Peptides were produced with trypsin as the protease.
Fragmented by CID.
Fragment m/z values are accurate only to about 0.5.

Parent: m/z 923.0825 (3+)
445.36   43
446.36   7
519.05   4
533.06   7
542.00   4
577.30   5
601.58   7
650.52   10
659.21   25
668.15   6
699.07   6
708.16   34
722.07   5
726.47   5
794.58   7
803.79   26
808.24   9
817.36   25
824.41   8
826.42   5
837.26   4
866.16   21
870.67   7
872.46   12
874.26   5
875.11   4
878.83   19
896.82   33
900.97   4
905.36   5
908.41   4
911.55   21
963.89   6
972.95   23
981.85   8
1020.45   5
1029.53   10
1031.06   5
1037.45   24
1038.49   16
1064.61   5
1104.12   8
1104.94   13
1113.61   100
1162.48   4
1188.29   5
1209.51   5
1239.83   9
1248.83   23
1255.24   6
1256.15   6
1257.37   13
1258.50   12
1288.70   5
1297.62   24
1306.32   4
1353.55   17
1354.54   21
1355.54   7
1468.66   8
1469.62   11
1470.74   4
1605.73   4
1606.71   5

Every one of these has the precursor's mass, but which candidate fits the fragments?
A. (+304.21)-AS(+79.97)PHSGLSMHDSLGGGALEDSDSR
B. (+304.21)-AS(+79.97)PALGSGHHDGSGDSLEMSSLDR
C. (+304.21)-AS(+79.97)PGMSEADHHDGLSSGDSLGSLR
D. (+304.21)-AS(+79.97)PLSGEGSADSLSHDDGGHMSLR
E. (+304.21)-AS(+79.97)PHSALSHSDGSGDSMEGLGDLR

B. How many b and y ions match? 3 for A, 17 for B, 3 for C, 2 for D and 2 for E.

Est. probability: 95%
Peak annotations: [(577.30, "y5"), (708.16, "y6"), (837.26, "y7"), (1037.45, "y9"), (1209.51, "y11"), (1353.55, "y13"), (1468.66, "y14"), (1605.73, "y15"), (803.79, "y15 2+"), (824.41, "b5"), (1162.48, "b9"), (650.52, "b10 2+"), (808.24, "b14 2+"), (866.16, "b15 2+"), (1239.83, "b22 2+"), (1104.12, "y22-H2O 2+"), (445.36, "b2-H3PO4"), (533.06, "b9-H3PO4 2+"), (601.58, "b10-H3PO4 2+"), (659.21, "b11-H3PO4 2+"), (817.36, "b15-H3PO4 2+"), (981.85, "b18-H3PO4 2+"), (446.36, "b2-H3PO4 M+1"), (1038.49, "y9 M+1")]